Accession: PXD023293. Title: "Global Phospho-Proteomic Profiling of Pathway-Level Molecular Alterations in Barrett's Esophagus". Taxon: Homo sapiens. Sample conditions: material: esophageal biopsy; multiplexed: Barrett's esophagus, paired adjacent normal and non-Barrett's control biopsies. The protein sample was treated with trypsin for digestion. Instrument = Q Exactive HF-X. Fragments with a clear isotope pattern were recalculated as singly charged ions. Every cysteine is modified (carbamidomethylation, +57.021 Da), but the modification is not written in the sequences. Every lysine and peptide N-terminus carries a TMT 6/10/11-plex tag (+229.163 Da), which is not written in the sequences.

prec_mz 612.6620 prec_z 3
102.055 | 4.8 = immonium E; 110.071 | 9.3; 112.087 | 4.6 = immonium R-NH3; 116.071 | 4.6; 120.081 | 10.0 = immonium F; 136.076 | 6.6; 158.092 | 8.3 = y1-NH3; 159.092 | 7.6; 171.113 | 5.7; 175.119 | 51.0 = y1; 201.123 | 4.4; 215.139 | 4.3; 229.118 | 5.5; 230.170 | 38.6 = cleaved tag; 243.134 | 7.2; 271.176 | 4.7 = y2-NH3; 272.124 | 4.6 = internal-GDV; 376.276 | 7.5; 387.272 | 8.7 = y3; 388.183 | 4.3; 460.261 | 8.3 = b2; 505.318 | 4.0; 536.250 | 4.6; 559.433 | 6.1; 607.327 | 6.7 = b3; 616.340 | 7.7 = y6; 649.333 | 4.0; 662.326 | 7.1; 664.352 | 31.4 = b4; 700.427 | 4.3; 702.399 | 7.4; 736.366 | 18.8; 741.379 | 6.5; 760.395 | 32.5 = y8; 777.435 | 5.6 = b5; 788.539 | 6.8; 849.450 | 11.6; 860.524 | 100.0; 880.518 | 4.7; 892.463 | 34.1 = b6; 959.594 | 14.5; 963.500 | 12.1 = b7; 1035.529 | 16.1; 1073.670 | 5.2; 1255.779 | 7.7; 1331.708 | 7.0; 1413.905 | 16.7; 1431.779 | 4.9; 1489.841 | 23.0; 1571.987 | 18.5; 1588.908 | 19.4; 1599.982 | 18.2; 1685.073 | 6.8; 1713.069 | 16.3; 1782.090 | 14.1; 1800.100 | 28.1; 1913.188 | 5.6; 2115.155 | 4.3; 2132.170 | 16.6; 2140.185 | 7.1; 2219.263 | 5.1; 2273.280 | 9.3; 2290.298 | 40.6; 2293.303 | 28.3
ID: TEFGLDALGSGGDVIR (0.99)
Modifications: only the fixed ones | Monoisotopic mass: 1834.9628 Da | Mass error: +0.8 ppm | Bonds covered: 10 of 15 | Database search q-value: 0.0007 | Protein: Collagen alpha-1(VII) chain (COL7A1, Q02388) | Location: 90-105 | Precursor neutral mass: 1834.964 Da